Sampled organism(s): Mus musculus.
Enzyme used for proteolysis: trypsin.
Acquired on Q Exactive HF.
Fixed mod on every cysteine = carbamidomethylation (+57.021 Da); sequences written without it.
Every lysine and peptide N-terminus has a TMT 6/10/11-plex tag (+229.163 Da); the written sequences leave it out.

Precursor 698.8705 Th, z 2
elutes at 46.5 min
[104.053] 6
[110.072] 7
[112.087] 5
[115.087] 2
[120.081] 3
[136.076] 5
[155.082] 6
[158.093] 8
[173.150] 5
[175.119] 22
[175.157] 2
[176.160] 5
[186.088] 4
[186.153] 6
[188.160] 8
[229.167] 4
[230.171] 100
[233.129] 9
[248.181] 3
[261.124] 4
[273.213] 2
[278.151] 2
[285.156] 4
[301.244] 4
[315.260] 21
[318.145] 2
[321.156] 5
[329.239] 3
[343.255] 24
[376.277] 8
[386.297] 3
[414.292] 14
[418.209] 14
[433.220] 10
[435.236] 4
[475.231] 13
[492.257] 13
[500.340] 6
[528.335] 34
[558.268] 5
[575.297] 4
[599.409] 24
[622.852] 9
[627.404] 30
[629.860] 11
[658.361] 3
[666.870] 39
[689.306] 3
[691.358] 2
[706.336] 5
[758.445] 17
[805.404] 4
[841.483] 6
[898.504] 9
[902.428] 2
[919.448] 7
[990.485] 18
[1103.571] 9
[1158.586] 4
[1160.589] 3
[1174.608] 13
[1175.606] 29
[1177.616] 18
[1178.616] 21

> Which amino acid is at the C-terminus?
Arginine, written R.

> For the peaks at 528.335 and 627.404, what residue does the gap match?
Spacing 99.069 -> valine (V), residue mass 99.068.

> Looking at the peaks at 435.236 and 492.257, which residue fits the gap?
The gap comes to 57.021. The residue that fits is glycine (G), residue mass 57.021.

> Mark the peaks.
- 175.119: y(1) +R
- 435.236: y(3) +PY
- 492.257: y(4) +G
- 343.255: b(1) +L
- 414.292: b(2) +A
- 528.335: b(3) +N
- 627.404: b(4) +V
- 758.445: b(5) +M
- 158.093: y(1)-NH3
- 321.156: y(2)-NH3
- 418.209: y(3)-NH3
- 475.231: y(4)-NH3
- 575.297: y(5)-CH4SO
- 706.336: y(6)-CH4SO
- 805.404: y(7)-CH4SO
- 919.448: y(8)-CH4SO
- 990.485: y(9)-CH4SO
- 841.483: b(6)-CH4SO
- 898.504: b(7)-CH4SO
- 315.260: a(1)
- 386.297: a(2)
- 500.340: a(3)
- 599.409: a(4)
- 666.870: precursor-CH4SO^2+
- 285.156: int(ANV)
- 318.145: int(GPY)
- 104.053: imm M
- 112.087: imm R-NH3
- 136.076: imm Y
- 230.171: intact tag

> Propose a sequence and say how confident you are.
LANVMM(+15.99)GPYR
Certainty: 95%
Other possibilities: LANVM(+15.99)MGPYR 5%

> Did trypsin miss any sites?
No missed cleavages.

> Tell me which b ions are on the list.
b1, b2, b3, b4 and b5.